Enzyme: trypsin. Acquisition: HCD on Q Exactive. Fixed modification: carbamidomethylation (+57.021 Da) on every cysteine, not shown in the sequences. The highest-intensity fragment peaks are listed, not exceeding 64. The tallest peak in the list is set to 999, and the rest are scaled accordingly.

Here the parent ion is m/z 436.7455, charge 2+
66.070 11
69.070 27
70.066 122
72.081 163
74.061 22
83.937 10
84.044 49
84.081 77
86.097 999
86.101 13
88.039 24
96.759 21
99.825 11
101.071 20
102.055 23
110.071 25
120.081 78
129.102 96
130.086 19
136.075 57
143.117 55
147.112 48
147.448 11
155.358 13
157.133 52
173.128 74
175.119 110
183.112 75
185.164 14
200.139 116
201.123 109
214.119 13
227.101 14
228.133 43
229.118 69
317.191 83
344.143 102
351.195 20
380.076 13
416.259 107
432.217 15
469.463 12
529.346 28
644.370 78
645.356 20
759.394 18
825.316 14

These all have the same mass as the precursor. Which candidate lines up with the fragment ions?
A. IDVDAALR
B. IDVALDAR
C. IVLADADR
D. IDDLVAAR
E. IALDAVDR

Choice D, IDDLVAAR.

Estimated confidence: very high
What each peak is:
175.119,y1
317.191,y3
416.259,y4
529.346,y5
644.370,y6
759.394,y7
229.118,b2
344.143,b3
201.123,a2
72.081,imm V
86.097,imm L/I
88.039,imm D